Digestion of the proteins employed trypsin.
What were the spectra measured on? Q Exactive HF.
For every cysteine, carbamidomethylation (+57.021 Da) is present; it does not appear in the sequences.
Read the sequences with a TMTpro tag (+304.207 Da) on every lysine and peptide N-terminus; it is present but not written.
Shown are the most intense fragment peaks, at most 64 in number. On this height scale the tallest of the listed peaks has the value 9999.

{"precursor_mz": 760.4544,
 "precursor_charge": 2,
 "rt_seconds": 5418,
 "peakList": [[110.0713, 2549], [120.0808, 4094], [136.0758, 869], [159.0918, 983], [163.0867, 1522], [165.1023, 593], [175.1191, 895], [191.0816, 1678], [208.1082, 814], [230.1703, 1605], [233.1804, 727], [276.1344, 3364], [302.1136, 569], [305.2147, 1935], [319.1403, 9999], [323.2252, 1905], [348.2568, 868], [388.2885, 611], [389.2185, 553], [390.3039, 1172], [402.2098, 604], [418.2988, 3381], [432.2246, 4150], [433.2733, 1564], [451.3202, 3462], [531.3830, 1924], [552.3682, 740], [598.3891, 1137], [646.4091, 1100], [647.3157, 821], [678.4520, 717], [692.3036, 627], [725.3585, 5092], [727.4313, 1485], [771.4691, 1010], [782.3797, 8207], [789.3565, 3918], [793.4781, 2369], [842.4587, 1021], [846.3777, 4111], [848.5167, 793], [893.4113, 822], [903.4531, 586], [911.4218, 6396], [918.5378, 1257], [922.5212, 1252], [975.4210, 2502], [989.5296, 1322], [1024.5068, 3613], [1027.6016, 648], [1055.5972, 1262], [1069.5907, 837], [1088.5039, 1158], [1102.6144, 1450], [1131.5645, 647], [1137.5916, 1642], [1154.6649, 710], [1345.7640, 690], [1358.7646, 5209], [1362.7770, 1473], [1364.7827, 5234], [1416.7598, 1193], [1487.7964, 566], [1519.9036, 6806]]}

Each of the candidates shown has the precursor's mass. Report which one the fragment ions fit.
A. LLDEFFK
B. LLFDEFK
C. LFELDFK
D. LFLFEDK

B, which is LLFDEFK.

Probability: 99%
Fragment ions: 451.3202 (y1+ +K), 598.3891 (y2+ +F), 727.4313 (y3+ +E), 842.4587 (y4+ +D), 989.5296 (y5+ +F), 1102.6144 (y6+ +L), 418.2988 (b1+ +L), 531.3830 (b2+ +L), 678.4520 (b3+ +F), 793.4781 (b4+ +D), 922.5212 (b5+ +E), 1069.5907 (b6+ +F), 390.3039 (a1+), 1519.9036 (prec+), 120.0808 (immonium F), 305.2147 (whole tag)